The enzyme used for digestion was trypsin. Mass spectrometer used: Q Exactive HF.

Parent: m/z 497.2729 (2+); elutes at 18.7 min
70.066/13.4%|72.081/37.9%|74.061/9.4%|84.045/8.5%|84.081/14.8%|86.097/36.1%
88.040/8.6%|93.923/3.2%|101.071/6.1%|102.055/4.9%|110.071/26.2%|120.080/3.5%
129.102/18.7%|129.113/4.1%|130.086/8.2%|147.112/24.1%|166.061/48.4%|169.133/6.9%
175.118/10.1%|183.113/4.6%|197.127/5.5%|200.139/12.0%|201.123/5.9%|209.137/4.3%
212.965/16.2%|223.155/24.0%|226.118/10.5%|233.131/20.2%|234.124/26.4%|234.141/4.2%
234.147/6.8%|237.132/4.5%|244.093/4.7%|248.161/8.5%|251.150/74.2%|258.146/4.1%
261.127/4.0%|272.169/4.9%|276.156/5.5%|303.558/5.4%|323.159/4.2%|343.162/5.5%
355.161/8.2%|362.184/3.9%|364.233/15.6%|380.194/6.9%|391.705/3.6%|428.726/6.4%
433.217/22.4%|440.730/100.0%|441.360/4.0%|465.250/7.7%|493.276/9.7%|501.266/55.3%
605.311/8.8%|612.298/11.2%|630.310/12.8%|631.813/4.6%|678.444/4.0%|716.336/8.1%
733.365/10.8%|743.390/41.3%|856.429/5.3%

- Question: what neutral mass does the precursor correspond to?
  Taking the proton mass 1.00728 off the m/z and then multiplying by 2 gives 992.531 Da.

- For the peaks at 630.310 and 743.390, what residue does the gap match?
  Gap of 113.080 observed, consistent with residue mass 113.084 for leucine or isoleucine (L/I).

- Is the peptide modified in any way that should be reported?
  None to report.

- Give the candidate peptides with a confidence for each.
  IHLEPQEK
Confidence: almost certain, 99%

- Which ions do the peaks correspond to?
  70.07 [imm. P], 84.05 [imm. E-H2O], 84.08 [imm. K-NH3], 86.10 [imm. L/I], 101.07 [imm. Q], 102.06 [imm. E], 110.07 [imm. H], 129.10 [y_1-H2O+], 130.09 [y_1-NH3+], 147.11 [y_1+], 223.16 [a_2+], 226.12 [PQ internal], 251.15 [b_2+], 258.15 [y_2-H2O+], 276.16 [y_2+], 355.16 [EPQ internal], 362.18 [HLE-H2O internal], 364.23 [b_3+], 380.19 [HLE internal], 440.73 [y_7++], 493.28 [b_4+], 501.27 [y_4+], 612.30 [y_5-H2O+], 630.31 [y_5+], 743.39 [y_6+]